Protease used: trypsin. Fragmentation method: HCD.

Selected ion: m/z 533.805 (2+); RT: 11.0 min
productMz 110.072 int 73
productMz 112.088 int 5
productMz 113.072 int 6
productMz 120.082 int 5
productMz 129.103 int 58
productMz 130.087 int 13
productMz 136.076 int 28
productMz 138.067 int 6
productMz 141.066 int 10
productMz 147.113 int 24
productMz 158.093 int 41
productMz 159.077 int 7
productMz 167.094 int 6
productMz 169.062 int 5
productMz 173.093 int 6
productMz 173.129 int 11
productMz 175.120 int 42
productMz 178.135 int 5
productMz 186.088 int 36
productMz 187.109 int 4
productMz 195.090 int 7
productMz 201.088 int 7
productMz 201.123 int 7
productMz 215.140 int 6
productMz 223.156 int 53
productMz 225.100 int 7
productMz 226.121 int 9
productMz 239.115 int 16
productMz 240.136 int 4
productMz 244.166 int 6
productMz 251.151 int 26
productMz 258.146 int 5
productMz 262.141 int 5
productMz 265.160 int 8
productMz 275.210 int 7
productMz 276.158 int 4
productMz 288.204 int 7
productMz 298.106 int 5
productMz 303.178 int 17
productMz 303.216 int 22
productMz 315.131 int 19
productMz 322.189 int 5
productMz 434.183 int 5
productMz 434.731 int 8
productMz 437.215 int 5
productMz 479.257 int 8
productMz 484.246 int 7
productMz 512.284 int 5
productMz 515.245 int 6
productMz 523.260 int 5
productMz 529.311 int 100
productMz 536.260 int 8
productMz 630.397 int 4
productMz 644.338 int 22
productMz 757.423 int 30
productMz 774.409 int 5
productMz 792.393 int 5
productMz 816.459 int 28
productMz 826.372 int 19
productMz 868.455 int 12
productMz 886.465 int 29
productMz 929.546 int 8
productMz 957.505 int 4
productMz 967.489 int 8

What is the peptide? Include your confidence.
#1 HIADLAGNKK - very high, 99%

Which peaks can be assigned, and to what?
| m/z | ion |
|---|---|
| 110.072 | H immonium |
| 129.103 | y1-H2O+ |
| 223.156 | a2+ |
| 816.459 | y8+ |
| 251.151 | b2+ |
| 147.113 | y1+ |
| 130.087 | y1-NH3+ |
| 929.546 | y9+ |
| 275.210 | y2+ |
| 437.215 | b4+ |
| 322.189 | b3+ |
| 630.397 | y6+ |

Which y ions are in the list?
y1, y2, y6, y8 and y9.

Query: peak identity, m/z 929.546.
You are looking at y9+ at m/z 929.546, which corresponds to the last 9 residues (IADLAGNKK), charge 1+.